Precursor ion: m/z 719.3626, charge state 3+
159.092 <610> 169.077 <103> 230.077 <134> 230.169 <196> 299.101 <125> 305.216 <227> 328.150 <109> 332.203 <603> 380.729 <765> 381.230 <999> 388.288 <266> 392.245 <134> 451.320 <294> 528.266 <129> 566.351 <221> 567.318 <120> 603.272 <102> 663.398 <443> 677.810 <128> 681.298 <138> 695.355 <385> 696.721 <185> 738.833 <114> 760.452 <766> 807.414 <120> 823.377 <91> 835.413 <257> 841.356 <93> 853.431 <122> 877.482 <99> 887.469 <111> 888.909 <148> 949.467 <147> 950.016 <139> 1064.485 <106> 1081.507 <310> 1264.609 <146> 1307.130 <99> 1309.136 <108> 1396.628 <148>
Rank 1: (+304.21)-SSSER(+0.98)NDWEPPDK(+304.21), probability 50% or (+304.21)-SSSERN(+0.98)DWEPPDK(+304.21), probability 40%
Protein match: Sorbin and SH3 domain-containing protein 1 (SORBS1, Q9BX66)
Protein's organism: Homo sapiens
Measured neutral mass: 2155.066 Da
Ions assigned for the first candidate: 760.452 y4, 380.729 y4(2+), 159.092 W immonium, 332.203 y3(2+), 663.398 y3, 695.355 b4, 1081.507 b7, 451.320 y1, 835.413 b5-17, 305.216 intact tag, 566.351 y2, 1396.628 b9, 230.077 internal-ND, 392.245 b1, 738.833 b10-17(2+), 1064.485 b7-17

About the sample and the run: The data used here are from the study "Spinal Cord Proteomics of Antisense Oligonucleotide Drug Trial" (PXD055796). The specimen is from Homo sapiens. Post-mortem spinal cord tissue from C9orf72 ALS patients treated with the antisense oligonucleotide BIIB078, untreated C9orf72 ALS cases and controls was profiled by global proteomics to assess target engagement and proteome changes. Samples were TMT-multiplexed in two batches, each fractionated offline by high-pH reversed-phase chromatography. Conditions of this sample: run type: fraction series; material: spinal cord tissue; extract: high-pH reversed-phase peptide fraction; fraction: 43. Proteolytic enzyme: trypsin. These are HCD spectra acquired on Orbitrap Astral.